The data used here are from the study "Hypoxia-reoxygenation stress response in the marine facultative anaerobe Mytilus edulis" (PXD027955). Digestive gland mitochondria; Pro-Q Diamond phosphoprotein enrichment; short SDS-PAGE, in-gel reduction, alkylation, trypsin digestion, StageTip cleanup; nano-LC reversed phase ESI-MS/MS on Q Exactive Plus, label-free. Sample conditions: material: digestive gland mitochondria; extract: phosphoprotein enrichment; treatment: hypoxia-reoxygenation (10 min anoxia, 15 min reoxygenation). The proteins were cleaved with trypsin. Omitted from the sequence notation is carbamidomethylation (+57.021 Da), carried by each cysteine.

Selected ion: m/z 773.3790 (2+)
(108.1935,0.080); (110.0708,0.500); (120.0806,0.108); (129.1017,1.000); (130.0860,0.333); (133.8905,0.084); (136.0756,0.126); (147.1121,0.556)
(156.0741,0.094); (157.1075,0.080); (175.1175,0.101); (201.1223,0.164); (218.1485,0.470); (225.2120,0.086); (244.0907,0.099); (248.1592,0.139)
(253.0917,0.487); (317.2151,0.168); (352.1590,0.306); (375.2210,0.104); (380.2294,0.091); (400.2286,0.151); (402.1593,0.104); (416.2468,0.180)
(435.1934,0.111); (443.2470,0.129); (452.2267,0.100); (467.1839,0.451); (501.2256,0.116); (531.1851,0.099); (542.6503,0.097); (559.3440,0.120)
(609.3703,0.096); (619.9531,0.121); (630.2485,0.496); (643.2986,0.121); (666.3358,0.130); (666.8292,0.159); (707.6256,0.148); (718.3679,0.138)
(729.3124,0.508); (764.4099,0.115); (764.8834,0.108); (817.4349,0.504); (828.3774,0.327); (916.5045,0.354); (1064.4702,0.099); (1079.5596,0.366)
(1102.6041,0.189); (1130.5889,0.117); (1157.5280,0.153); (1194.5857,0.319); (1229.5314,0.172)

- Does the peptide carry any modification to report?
  Nope.

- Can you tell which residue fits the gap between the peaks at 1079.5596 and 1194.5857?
  With a residue mass of 115.0269, aspartate (D) matches the gap of 115.0261.

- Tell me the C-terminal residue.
  Lysine, written K.

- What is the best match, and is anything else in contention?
  VDHDYVVNSAEVAK [99%]

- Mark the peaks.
  y1 147.1121; y2 218.1485; y3 317.2151; y7 718.3679; y8 817.4349; y9 916.5045; y10 1079.5596; y11 1194.5857; y12++ 666.3358; b3 352.1590; b4 467.1839; b5 630.2485; b6 729.3124; b7 828.3774; b11 1229.5314; y1-H2O 129.1017; y1-NH3 130.0860; y2-NH3 201.1223; int. DH 253.0917; int. NSAE 402.1593; imm(H) 110.0708; imm(Y) 136.0756

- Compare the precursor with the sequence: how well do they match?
  Computed m/z 773.3808, giving -2.4 ppm error.